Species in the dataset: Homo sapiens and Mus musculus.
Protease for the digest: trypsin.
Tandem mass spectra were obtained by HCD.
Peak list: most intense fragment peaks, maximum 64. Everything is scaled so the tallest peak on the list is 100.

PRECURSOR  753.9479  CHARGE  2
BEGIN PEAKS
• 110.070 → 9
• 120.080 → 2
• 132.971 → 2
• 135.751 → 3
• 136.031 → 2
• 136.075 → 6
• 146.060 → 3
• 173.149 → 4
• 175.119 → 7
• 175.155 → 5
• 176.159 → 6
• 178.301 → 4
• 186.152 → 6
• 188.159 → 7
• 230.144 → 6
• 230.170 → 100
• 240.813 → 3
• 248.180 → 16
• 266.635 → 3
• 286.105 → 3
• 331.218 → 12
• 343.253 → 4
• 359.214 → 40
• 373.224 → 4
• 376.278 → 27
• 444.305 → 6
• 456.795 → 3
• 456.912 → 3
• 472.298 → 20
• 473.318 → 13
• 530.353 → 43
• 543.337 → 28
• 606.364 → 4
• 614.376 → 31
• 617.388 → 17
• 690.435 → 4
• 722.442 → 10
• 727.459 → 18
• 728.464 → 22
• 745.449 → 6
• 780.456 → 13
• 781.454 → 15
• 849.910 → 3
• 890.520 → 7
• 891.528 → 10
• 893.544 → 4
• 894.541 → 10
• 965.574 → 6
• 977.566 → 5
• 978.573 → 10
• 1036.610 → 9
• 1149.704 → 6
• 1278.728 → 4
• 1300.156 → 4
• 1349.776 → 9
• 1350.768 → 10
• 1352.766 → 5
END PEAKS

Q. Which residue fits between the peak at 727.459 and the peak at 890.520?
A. The interval measures 163.061 and matches tyrosine (Y), residue mass 163.063.

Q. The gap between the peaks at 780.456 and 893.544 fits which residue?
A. The observed gap, 113.088, agrees with the residue mass of leucine or isoleucine (L/I), 113.084.

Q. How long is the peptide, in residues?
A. Peptide length = 10 residues.

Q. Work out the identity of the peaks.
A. 376.278 [y1]; 530.353 [y3]; 617.388 [y4]; 780.456 [y5]; 893.544 [y6]; 359.214 [b1]; 472.298 [b2]; 543.337 [b3]; 614.376 [b4]; 727.459 [b5]; 890.520 [b6]; 977.566 [b7]; 331.218 [a1]; 444.305 [a2]; 745.449 [prec-NH3++]; 136.075 [Y immonium]; 230.170 [cleaved tag]

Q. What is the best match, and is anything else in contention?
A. (tmt)-ELAALYSPGK(tmt)
Estimated probability: 0.99

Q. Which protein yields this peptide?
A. Plasmanylethanolamine desaturase 1 (PEDS1, A5PLL7, Homo sapiens), residues 33 to 42; it is shared, with other genes numbering 2.

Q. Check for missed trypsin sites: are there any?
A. No, none.

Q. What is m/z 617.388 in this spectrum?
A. m/z 617.388 corresponds to y4, i.e. the last 4 residues (SPGK), charge 1+.